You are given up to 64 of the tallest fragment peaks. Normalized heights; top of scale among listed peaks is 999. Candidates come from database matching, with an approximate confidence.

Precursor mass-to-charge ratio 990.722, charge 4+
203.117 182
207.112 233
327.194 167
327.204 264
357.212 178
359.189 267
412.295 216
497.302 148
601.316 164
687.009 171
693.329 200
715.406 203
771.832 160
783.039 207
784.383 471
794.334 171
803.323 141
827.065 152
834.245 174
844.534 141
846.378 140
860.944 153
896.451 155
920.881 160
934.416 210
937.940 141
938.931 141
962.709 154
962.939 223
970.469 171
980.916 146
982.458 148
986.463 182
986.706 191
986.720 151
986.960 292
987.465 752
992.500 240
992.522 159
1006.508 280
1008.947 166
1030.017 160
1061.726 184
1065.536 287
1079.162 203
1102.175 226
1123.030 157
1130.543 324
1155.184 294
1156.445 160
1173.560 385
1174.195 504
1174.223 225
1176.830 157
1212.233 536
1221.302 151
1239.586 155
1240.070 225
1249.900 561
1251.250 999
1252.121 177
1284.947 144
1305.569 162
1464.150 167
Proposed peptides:
1) LVNLGC[+57.0215]AMGHPSFVMSNSFTNQVMAQIELWTHPDK	60%
Measured neutral mass: 3958.859 Da
Peaks accounted for: b3 at 327.20 | y3 at 359.19 | b5 at 497.30 | y13^2+ at 784.38 | y7 at 896.45 | precursor-NH3^4+ at 986.46 | precursor-NH3^4+ isotope at 986.71 | precursor-NH3^4+ isotope at 986.72 | precursor-NH3^4+ 2nd isotope at 986.96 | y30^3+ at 1155.18 | y20^2+ at 1173.56 | y31^3+ at 1174.20 | y33^3+ at 1249.90

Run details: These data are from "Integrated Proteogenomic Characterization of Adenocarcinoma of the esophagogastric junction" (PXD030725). Derived from Homo sapiens. Sample conditions: material: esophagogastric junction tissue. The protease used was trypsin. MS/MS acquired on autoflex.